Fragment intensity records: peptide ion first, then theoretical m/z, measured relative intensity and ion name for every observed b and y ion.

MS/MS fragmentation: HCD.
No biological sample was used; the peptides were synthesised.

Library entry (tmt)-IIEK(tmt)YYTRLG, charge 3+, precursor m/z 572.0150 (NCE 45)
(189.123,13) y2
(343.254,100) b1
(345.224,19) y3
(446.272,14) y4
(456.338,45) b2
(471.823,89) b4^2
(553.355,47) b5^2
(585.381,29) b3
(609.336,13) y5
(629.853,7) y8^2
(634.886,15) b6^2
(685.410,17) b7^2
(686.395,16) y9^2
(772.399,12) y6

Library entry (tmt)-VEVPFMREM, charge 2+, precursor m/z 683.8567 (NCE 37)
(150.058,5) y1
(329.239,29) b1
(435.202,6) y3
(458.281,80) b2
(544.810,29) b7^2
(557.350,100) b3
(566.242,7) y4
(609.331,11) b8^2
(654.402,9) b4
(713.311,4) y5
(801.471,61) b5
(810.364,68) y6
(909.432,58) y7
(932.511,19) b6
(1038.475,59) y8

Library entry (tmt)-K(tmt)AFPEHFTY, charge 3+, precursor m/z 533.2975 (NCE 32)
(182.081,6) y1
(283.129,8) y2
(284.132,2) y4^2
(294.218,1) b1^2
(329.736,3) b2^2
(403.270,18) b3^2
(451.797,2) b4^2
(516.318,100) b5^2
(584.848,36) b6^2
(587.428,2) b1
(805.534,4) b3
(1031.629,9) b5

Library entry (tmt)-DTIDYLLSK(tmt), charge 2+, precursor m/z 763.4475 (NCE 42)
(345.197,60) b1
(376.276,35) y1
(446.245,45) b2
(463.308,51) y2
(559.329,14) b3
(576.392,29) y3
(674.356,100) b4
(689.476,12) y4
(837.419,35) b5
(852.539,16) y5
(950.503,20) b6
(967.566,7) y6
(1063.587,6) b7
(1080.650,2) y7
(1150.619,2) b8
(1181.698,3) y8

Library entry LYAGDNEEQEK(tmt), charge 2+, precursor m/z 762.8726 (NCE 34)
(277.155,73) b2
(348.192,15) b3
(376.276,84) y1
(505.318,83) y2
(624.799,13) y9^2
(633.377,100) y3
(634.283,5) b6
(706.331,11) y10^2
(762.419,93) y4
(891.462,33) y5
(1005.505,29) y6
(1120.532,11) y7
(1177.553,38) y8
(1248.591,31) y9

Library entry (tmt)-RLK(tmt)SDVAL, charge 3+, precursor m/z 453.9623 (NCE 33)
(132.102,50) y1
(193.639,6) b1^2
(203.139,31) y2
(529.840,100) b5^2
(579.374,37) b6^2
(614.893,37) b7^2

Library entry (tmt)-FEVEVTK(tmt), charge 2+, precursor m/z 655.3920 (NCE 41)
(376.276,43) y1
(377.239,40) b1
(477.323,47) y2
(506.281,100) b2
(576.392,28) y3
(605.350,40) b3
(705.434,26) y4
(734.392,89) b4
(804.503,18) y5
(833.461,23) b5
(933.545,12) y6
(934.508,9) b6

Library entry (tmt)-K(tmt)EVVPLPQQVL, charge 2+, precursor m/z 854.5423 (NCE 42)
(132.102,23) y1
(231.170,11) y2
(487.287,2) y4
(506.334,68) b5^2
(562.876,81) b6^2
(584.340,9) y5
(587.428,42) b1
(611.402,2) b7^2
(675.431,9) b8^2
(716.471,95) b2
(815.539,100) b3
(914.608,95) b4
(1011.660,12) b5
(1124.744,28) b6
(1349.856,2) b8

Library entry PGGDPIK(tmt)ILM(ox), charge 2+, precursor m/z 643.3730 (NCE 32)
(155.081,9) b2
(166.053,13) y1
(212.103,11) b3
(279.137,14) y2
(327.130,100) b4
(392.221,3) y3
(424.183,4) b5
(447.766,48) b7^2
(480.312,19) y6^2
(504.308,57) b8^2
(537.267,6) b6
(560.850,33) b9^2
(594.847,1) y9^2
(749.479,19) y4
(862.563,5) y5
(894.525,13) b7
(959.616,49) y6
(1007.609,10) b8
(1074.643,2) y7
(1120.693,3) b9
(1131.665,4) y8
(1188.686,8) y9

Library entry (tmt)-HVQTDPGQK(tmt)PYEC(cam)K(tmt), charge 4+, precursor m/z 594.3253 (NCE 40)
(184.118,5) b1^2
(233.652,5) b2^2
(297.682,36) b3^2
(348.206,5) b4^2
(367.229,100) b1
(376.276,34) y1
(405.719,15) b5^2
(463.236,5) y5^2
(466.298,68) b2
(536.306,37) y2
(641.865,21) y6^2
(665.349,27) y3
(695.404,6) b4
(705.894,7) y7^2
(725.414,4) b9^2
(734.405,18) y8^2
(782.932,67) y9^2
(810.431,41) b5
(828.412,18) y4
(925.465,64) y5